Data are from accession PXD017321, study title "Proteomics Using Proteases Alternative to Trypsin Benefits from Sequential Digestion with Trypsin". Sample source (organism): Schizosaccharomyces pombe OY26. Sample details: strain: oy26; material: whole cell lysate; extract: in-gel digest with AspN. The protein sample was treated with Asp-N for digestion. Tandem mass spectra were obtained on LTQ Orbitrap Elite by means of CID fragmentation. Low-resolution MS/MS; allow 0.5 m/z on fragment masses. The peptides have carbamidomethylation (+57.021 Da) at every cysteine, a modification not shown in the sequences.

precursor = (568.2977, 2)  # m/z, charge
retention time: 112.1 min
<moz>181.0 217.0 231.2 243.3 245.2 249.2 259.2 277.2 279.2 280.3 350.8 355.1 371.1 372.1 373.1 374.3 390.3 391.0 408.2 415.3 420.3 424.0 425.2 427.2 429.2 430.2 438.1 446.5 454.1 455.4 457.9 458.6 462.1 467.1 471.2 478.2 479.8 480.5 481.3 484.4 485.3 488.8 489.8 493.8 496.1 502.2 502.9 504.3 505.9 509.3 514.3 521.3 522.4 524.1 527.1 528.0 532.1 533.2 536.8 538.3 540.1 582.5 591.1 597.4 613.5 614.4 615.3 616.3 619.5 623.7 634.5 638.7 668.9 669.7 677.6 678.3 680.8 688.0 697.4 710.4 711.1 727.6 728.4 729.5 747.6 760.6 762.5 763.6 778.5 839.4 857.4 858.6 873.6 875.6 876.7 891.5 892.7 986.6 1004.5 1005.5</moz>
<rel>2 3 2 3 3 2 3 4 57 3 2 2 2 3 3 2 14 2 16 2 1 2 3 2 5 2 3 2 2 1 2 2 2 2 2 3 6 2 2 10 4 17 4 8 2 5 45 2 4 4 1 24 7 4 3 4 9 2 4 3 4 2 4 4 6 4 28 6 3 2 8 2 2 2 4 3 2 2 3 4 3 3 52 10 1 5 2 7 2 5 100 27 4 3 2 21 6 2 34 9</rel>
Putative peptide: DEKELLEFL [0.99]
Calculated mass: 1134.5809 Da | Precursor mass error: -0.0 ppm | Intensity explained: 67% | Bond coverage: 7 of 8 | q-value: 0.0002 | Protein's organism: Schizosaccharomyces pombe | Measured neutral mass: 1134.581 Da | Residues whose order the peaks leave open: D1-E2
Peak identities:
a_2: 217.0
b_2: 245.2
y_2: 279.2
b_3-H2O: 355.1
b_3: 373.1
y_3: 408.2
b_8-H2O(2+): 493.8
b_4: 502.2
b_8(2+): 502.9
y_4: 521.3
y_4 isotope: 522.4
b_5: 615.3
b_5 isotope: 616.3
y_5: 634.5
b_6-H2O: 710.4
b_6: 728.4
b_6 isotope: 729.5
b_7-H2O: 839.4
b_7: 857.4
b_7 isotope: 858.6
y_7-H2O: 873.6
y_7: 891.5
y_7 isotope: 892.7
b_8-H2O: 986.6
b_8: 1004.5
b_8 isotope: 1005.5